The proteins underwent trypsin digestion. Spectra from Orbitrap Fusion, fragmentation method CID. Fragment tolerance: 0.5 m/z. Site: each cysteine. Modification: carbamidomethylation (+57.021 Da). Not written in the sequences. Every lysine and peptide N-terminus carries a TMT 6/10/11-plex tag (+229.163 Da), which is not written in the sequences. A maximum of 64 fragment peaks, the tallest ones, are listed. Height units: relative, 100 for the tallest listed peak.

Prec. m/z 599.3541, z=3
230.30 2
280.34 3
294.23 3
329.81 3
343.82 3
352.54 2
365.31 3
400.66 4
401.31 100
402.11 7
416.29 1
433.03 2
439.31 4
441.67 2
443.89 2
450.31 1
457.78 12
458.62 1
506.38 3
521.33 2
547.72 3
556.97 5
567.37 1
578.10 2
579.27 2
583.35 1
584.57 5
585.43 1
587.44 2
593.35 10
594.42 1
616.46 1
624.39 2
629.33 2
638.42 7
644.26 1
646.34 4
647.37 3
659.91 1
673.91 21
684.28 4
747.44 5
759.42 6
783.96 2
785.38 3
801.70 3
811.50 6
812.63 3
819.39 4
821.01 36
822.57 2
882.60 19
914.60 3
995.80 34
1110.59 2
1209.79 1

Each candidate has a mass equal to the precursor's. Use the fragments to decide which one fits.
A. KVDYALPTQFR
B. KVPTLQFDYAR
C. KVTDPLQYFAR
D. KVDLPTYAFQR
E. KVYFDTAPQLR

KVDLPTYAFQR, candidate D.

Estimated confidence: confident
What each peak is: 343.82 (b_2²⁺), 401.31 (b_3²⁺), 457.78 (b_4²⁺), 506.38 (b_5²⁺), 556.97 (b_6²⁺), 593.35 (p-H2O³⁺), 638.42 (b_7²⁺), 673.91 (b_8²⁺), 684.28 (y_5), 747.44 (b_9²⁺), 785.38 (y_6), 801.70 (b_3), 811.50 (b_10²⁺), 882.60 (y_7), 914.60 (b_4), 995.80 (y_8), 1209.79 (y_10)